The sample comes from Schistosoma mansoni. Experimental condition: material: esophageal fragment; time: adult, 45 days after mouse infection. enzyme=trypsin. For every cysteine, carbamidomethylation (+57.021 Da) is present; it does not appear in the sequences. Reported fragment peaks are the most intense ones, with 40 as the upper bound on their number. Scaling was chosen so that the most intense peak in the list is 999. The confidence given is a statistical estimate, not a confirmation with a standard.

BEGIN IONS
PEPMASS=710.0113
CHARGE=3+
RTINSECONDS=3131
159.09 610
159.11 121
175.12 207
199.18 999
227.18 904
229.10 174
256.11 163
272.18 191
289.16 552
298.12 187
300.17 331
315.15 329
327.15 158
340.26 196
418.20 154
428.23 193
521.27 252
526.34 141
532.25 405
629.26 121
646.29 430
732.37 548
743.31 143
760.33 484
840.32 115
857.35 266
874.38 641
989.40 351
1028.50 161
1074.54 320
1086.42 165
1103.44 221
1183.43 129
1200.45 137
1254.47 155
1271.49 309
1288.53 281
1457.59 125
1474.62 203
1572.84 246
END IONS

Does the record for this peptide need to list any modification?
No.

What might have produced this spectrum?
#1 LIIWQSVANNDNNNNENR 99%

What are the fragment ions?
175.12 [y1]; 289.16 [y2]; 418.20 [y3]; 532.25 [y4]; 646.29 [y5]; 760.33 [y6]; 874.38 [y7]; 989.40 [y8]; 1103.44 [y9]; 1288.53 [y11]; 1474.62 [y13]; 227.18 [b2]; 340.26 [b3]; 526.34 [b4]; 629.26 [y5-NH3]; 743.31 [y6-NH3]; 857.35 [y7-NH3]; 1086.42 [y9-NH3]; 1200.45 [y10-NH3]; 1271.49 [y11-NH3]; 1457.59 [y13-NH3]; 199.18 [a2]; 272.18 [int IW-CO]; 300.17 [int IW]; 315.15 [int WQ]; 428.23 [int IWQ]; 159.09 [imm(W)]

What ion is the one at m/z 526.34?
m/z 526.34: b4, the first 4 residues (LIIW), charge 1+.

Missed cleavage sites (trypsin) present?
No site was missed.

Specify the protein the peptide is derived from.
Protein SEC13 homolog (A0A5K4F2P8), residues 249 to 266 (other genes whose proteins hold it: 1).

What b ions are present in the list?
b2, b3 and b4.